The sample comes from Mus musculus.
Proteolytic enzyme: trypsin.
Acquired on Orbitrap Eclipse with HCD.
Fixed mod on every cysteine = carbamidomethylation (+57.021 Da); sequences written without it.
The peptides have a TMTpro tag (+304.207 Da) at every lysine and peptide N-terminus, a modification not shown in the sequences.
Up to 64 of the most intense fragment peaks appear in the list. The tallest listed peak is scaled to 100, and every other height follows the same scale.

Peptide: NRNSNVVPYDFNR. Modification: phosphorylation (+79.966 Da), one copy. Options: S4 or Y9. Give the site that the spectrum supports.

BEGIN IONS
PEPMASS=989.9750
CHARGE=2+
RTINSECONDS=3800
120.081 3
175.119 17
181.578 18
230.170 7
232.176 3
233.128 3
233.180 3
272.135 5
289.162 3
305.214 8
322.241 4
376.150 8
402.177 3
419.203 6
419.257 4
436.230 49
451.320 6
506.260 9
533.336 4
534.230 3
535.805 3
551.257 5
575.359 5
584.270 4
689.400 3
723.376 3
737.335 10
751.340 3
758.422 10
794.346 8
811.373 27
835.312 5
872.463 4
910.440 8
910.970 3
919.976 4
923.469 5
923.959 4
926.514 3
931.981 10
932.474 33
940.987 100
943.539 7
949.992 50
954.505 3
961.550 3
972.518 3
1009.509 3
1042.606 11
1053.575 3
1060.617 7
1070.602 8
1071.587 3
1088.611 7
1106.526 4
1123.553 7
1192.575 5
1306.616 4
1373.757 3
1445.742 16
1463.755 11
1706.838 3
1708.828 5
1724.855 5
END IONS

Site = S4; peptide = NRNS[+79.9663]NVVPYDFNR. ion(s): y6 at 811.373, y7 at 910.440 and y9 at 1123.553 | fits: S4 | does not fit: Y9.

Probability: 0.99
Fragment matches:
m/z 940.987: prec-H3PO4++
m/z 436.230: y3
m/z 811.373: y6
m/z 175.119: y1
m/z 1445.742: b10-H3PO4
m/z 758.422: b4-H3PO4
m/z 305.214: whole tag
m/z 376.150: PYD internal
m/z 794.346: y6-NH3
m/z 910.440: y7
m/z 1070.602: b7-H3PO4
m/z 1123.553: y9
m/z 419.203: y3-NH3
m/z 575.359: b2
m/z 551.257: y4
m/z 272.135: y2-NH3
m/z 1192.575: y10-H3PO4
m/z 1306.616: y11-H3PO4
m/z 872.463: b5-H3PO4
m/z 419.257: b1
m/z 1106.526: y9-NH3
m/z 1009.509: y8
m/z 723.376: b10-H3PO4++
m/z 535.805: b7-H3PO4++
m/z 289.162: y2
m/z 689.400: b3
m/z 120.081: Imm-F
m/z 534.230: y4-NH3